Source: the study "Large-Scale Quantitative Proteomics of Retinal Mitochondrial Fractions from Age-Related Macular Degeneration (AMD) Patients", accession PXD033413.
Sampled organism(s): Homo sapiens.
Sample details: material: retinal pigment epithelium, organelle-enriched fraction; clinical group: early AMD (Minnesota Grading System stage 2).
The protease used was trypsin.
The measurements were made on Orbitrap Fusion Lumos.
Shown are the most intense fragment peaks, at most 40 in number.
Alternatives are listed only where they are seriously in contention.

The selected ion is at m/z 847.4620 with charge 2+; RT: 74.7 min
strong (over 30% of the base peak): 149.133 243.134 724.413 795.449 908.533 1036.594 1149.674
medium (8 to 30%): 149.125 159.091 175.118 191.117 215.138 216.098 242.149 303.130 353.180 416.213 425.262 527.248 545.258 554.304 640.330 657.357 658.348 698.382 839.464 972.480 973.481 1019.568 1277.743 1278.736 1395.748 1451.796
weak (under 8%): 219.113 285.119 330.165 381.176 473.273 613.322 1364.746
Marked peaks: y1 at 175.12; y3 at 425.26; y4 at 554.30; y6 at 724.41; y7 at 795.45; y8 at 908.53; y9 at 1036.59; y10 at 1149.67; y11 at 1277.74; y13 at 1451.80; b2 at 243.13; b3 at 330.17; b5 at 545.26; b6 at 658.35; y9-NH3 at 1019.57; b5-H2O at 527.25; b6-H2O at 640.33; a2 at 215.14; SQ internal at 216.10; QL internal at 242.15; SSQ-H2O internal at 285.12; SSQ internal at 303.13; SSQL internal at 416.21; y11 iso1 at 1278.74
Rank 1: LESSQLQIAGLEHLR (0.99)
Modifications: none; Mass error: -3.8 ppm; Intensity explained: 77%; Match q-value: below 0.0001; Neutral mass: 1692.909 Da; Order taken from the database: L1-E2, G10-L11, H13-L14